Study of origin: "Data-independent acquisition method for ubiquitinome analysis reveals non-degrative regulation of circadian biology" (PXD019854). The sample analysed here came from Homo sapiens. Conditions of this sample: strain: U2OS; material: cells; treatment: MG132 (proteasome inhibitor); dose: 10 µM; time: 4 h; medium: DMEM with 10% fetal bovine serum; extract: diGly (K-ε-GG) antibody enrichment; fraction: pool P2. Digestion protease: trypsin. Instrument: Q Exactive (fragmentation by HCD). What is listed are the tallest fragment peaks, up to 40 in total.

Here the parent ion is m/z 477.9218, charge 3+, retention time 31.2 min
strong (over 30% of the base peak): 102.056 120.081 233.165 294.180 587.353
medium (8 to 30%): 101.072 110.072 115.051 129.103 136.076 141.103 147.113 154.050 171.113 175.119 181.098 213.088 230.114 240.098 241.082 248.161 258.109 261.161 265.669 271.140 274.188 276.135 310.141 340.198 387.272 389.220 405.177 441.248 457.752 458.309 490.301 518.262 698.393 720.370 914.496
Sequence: IFQEPTEPK[+114.0429]TK
How sure: 99%
Other contenders: nothing close
Chemical formula: C64H102N16O21
Calculated monoisotopic mass: 1430.7405 Da
Precursor mass error: +2.1 ppm
Explained intensity: 70%
Source protein: Ribonucleoside-diphosphate reductase subunit M2 (RRM2, P31350)
Measured neutral mass: 1430.744 Da
Interpreted peaks:
  587.353 y4
  102.056 imm(E)
  120.081 imm(F)
  294.180 y4 2+
  233.165 a2
  340.198 int(PK[+114.0429])
  258.109 int(QE)
  276.135 int(FQ)
  518.262 b4
  129.103 y1-H2O
  389.220 b3
  101.072 imm(Q)
  405.177 int(FQE)
  261.161 b2
  490.301 y3
  147.113 y1
  248.161 y2
  914.496 y7
  240.098 int(QE-H2O)
  441.248 int(PK[+114.0429]T)
  457.752 y7 2+
  230.114 int(QE-CO)